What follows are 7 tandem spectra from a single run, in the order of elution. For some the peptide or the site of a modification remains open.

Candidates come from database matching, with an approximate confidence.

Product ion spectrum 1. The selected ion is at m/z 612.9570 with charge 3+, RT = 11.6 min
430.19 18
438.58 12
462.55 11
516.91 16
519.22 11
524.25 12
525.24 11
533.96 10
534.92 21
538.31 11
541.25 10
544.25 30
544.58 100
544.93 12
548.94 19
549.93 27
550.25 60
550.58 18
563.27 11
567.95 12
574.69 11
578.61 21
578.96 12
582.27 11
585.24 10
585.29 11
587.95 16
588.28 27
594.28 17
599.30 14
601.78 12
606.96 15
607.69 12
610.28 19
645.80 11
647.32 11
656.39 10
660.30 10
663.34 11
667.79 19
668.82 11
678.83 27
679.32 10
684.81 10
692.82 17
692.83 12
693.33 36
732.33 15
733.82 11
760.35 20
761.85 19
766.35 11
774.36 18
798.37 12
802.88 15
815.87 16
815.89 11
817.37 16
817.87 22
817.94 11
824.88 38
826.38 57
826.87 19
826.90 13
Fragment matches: 647.32 (y6), 668.82 (y12^2), 761.85 (y14^2), 826.38 (y15^2), 430.19 (b4), 692.82 (b13^2), 774.36 (b14^2), 824.88 (b15^2), 660.30 (y12-NH3^2), 817.37 (y15-H2O^2), 817.87 (y15-NH3^2), 815.87 (b15-H2O^2), 606.96 (precursor-H2O^3)
What it could be:
  GKEDAANNYARGHYTIG (confidence 98%)
Intensity explained: 23%
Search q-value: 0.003

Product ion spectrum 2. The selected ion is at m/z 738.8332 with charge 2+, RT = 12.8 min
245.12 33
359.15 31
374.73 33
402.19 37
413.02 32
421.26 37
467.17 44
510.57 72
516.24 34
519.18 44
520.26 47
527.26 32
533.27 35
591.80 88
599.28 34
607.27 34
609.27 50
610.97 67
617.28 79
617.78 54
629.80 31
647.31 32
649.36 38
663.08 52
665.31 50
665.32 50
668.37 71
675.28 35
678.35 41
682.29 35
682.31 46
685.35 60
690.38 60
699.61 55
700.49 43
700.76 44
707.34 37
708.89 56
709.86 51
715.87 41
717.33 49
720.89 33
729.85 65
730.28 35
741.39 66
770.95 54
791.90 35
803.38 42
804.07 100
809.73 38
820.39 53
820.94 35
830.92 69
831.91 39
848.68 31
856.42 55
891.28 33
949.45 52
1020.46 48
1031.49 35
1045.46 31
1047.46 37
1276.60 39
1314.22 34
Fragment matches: 1047.46 (y10), 682.29 (y13^2), 820.39 (b8), 949.45 (b9), 665.31 (b13^2), 665.32 (b7-H2O), 803.38 (b8-NH3), 402.19 (b8-NH3^2)
What it could be:
  ISDNPGVHEPGEPE (confidence 20%)
  LSDNPGVHEPGEPE (confidence 20%)

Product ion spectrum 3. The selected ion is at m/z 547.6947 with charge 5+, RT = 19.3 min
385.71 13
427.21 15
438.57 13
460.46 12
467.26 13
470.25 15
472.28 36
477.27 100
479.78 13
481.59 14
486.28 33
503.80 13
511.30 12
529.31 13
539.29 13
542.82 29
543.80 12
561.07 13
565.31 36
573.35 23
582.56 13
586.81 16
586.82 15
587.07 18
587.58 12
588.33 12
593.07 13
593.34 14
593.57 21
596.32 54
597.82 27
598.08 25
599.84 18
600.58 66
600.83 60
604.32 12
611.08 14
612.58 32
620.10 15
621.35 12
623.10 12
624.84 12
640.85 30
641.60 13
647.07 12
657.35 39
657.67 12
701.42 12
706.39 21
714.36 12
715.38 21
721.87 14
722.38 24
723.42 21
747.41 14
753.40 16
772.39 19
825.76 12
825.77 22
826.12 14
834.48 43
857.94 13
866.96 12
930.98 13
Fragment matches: 747.41 (y6), 596.32 (y10^2), 706.39 (b6), 834.48 (b7), 486.28 (b8^2), 542.82 (b9^2), 599.84 (b10^2), 657.35 (b11^2), 438.57 (b11^3), 721.87 (b12^2), 481.59 (b12^3), 772.39 (b13^2), 825.77 (b21^3), 477.27 (b8-H2O^2), 857.94 (b15-NH3^2)
What it could be:
  ALRYTTKHLNDETTSKQIRSMLQ (confidence 90%)
Intensity explained: 33%
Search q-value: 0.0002

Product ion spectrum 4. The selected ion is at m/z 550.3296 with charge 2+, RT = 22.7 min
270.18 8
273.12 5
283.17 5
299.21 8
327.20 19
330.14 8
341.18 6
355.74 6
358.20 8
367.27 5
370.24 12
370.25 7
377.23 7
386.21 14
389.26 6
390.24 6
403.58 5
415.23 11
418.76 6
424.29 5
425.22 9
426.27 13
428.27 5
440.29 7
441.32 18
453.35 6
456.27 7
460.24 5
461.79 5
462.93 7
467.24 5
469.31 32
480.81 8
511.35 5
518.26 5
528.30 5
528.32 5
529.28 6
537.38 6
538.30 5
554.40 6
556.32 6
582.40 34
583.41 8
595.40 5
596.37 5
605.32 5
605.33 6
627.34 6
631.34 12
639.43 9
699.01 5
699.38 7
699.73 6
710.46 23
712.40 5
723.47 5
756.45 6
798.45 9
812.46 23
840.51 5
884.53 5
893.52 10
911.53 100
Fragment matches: 518.26 (y7), 631.34 (y8), 299.21 (b3), 370.24 (b4), 469.31 (b5), 582.40 (b6), 639.43 (b7), 710.46 (b8), 355.74 (b8^2), 911.53 (b11), 456.27 (b11^2), 712.40 (y9-H2O), 390.24 (b9-H2O^2), 893.52 (b11-H2O), 441.32 (a5), 554.40 (a6), 273.12 (int. GASG)
What it could be:
  AKVAVLGASGGIG (confidence 95%)
Intensity explained: 47%
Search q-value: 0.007

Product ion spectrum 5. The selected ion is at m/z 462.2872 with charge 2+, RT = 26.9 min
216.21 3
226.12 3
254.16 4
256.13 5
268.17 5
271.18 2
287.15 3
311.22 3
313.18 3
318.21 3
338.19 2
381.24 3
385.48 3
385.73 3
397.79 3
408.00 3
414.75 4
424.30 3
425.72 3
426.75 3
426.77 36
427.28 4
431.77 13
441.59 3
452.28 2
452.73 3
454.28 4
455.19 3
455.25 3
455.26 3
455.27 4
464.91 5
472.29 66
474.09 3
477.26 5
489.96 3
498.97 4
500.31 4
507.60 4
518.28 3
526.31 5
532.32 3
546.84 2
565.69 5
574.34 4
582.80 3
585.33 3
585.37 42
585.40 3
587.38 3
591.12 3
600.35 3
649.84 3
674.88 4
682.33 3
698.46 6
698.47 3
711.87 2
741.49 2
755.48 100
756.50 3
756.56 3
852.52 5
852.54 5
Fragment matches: 472.29 (y4), 585.37 (y5), 698.46 (y6), 755.48 (y7), 852.52 (y8), 426.77 (y8^2), 226.12 (b3), 452.28 (b5), 454.28 (y4-H2O), 455.26 (y4-NH3), 254.16 (int. PR)
What it could be:
  APGIIPRIS (confidence 95%)
Intensity explained: 60%
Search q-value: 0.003

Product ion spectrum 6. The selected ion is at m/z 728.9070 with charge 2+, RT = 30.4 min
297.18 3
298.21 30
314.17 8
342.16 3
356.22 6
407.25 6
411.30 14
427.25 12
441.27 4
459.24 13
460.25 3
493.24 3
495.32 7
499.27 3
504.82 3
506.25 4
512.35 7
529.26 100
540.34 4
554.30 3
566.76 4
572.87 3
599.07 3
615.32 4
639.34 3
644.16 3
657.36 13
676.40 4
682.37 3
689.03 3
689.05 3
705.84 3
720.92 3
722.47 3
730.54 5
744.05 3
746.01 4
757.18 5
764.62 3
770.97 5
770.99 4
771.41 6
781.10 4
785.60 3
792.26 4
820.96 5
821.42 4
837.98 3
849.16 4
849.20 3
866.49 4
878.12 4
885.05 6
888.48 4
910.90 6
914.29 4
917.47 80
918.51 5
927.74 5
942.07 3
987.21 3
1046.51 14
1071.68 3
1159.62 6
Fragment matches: 529.26 (y5), 657.36 (y6), 917.47 (y8), 459.24 (y8^2), 1046.51 (y9), 298.21 (b3), 411.30 (b4), 540.34 (b5), 639.34 (y6-H2O), 512.35 (a5), 356.22 (int. LLE)
What it could be:
  ALLLEPYKPPSTQ (confidence 90%)
Intensity explained: 56%
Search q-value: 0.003

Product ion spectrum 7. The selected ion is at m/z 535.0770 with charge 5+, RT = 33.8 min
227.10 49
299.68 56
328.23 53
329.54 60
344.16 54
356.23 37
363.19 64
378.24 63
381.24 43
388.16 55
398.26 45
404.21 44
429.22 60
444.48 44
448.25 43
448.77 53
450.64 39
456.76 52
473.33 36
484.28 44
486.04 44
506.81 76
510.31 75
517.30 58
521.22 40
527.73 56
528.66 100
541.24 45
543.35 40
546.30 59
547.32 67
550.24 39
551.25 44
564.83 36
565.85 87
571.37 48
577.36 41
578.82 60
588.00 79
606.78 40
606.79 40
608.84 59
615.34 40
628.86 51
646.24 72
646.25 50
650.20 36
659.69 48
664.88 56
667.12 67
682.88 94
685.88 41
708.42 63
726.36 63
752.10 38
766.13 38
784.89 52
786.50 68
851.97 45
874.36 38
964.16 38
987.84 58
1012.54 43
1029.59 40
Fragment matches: 786.50 (y6), 1029.59 (y8), 564.83 (y9^2), 388.16 (b3), 646.24 (b5), 550.24 (b10^2), 606.78 (b11^2), 1012.54 (y8-NH3), 541.24 (b10-H2O^2)
What it could be:
  SHYEEGPGKNLPFSVENKWRLLA (confidence 90%)
Intensity explained: 13%
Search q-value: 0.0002

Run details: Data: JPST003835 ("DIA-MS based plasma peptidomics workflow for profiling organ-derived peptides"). organism=Mus musculus. Endogenous peptide extraction from mouse plasma (6 µL equivalent) and organs (400 µg equivalent); timsTOF HT LC-MS with DDA and DIA acquisition; some liver DDA runs compare precursor charge ranges 1-5 and 2-5. The sample: material: cerebellum; extract: endogenous peptide extract. Peptides analyzed as is, no protease digest. MS/MS acquired on timsTOF HT.